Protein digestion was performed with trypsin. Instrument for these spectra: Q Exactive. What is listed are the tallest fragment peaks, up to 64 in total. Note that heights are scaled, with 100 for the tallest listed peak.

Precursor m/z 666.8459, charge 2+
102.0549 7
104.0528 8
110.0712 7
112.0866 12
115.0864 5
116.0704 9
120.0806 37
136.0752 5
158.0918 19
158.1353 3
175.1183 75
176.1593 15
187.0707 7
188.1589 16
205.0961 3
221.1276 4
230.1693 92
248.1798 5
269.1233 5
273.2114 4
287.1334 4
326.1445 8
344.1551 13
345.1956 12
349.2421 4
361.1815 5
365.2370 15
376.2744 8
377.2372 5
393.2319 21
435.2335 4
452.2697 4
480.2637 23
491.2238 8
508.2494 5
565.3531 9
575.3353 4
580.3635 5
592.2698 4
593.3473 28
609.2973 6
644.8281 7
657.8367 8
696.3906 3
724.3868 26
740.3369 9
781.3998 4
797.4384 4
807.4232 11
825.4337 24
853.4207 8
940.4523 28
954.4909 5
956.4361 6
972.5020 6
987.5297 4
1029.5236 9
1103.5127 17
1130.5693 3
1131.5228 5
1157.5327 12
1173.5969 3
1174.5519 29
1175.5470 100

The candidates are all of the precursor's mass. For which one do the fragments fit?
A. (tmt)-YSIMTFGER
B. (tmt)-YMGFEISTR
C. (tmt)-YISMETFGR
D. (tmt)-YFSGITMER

(tmt)-YSIMTFGER, option A. Ion types: b and y; matched: 14 for A, 3 for B, 10 for C and 5 for D.

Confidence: very strong, 99%
Fragment annotation: 175.1183 (y1) | 361.1815 (y3) | 508.2494 (y4) | 609.2973 (y5) | 740.3369 (y6) | 853.4207 (y7) | 940.4523 (y8) | 393.2319 (b1) | 480.2637 (b2) | 593.3473 (b3) | 724.3868 (b4) | 825.4337 (b5) | 972.5020 (b6) | 1029.5236 (b7) | 158.0918 (y1-NH3) | 287.1334 (y2-NH3) | 344.1551 (y3-NH3) | 491.2238 (y4-NH3) | 592.2698 (y5-NH3) | 575.3353 (b3-H2O) | 807.4232 (b5-H2O) | 954.4909 (b6-H2O) | 365.2370 (a1) | 452.2697 (a2) | 565.3531 (a3) | 696.3906 (a4) | 797.4384 (a5) | 657.8367 (precursor-H2O²⁺) | 187.0707 (int(GE)) | 205.0961 (int(FG)) | 102.0549 (Imm-E) | 104.0528 (Imm-M) | 112.0866 (Imm-R-NH3) | 120.0806 (Imm-F) | 136.0752 (Imm-Y) | 230.1693 (intact tag)